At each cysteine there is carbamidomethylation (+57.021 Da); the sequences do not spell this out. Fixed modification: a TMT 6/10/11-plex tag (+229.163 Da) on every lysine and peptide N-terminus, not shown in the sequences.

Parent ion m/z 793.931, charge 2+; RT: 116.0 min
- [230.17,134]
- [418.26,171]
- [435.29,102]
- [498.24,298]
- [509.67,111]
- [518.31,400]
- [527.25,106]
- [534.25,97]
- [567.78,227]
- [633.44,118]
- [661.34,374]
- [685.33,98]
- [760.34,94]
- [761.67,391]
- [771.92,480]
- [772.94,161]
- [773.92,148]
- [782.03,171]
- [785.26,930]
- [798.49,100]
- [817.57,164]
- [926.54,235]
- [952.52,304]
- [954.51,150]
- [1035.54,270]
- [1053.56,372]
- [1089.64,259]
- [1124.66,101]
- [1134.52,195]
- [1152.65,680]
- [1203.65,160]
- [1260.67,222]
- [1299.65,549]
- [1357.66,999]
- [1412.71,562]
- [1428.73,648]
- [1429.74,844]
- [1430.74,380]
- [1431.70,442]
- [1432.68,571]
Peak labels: 418.26 y3-NH3; 435.29 y3; 498.24 b3; 534.25 y4; 633.44 a4; 661.34 b4; 785.26 precursor-H2O²⁺; 798.49 y6; 926.54 y7; 952.52 b6; 1035.54 b7-H2O; 1053.56 b7; 1089.64 y8; 1124.66 a8; 1134.52 b8-H2O; 1152.65 b8; 1203.65 y9; 1260.67 y10; 1299.65 b9; 1412.71 b10
Proposed sequence: PGNYQYTVFLR, 99%
Modified residues: only the fixed ones
Calculated monoisotopic mass: 1585.8456 Da
Intensity explained: 48%
Backbone bonds with an ion: 10 of 10

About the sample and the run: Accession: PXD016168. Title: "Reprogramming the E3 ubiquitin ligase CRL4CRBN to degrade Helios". Sample organism: Homo sapiens. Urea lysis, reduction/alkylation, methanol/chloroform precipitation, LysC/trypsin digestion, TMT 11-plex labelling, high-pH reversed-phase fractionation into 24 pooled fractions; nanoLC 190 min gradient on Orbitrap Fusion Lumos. Recorded for this sample: run type: fraction series; strain: Jurkat; material: cells; health: T-cell acute lymphoblastic leukemia cell line; time: 4 hours; tmt channels: vehicle (DMSO) x3, ALV1 1 µM, ALV2 1 µM; fraction: 3. The protease here was trypsin. Instrument and fragmentation method: Orbitrap Fusion Lumos, CID. Fragment masses are of low resolution, good to about 0.5 m/z.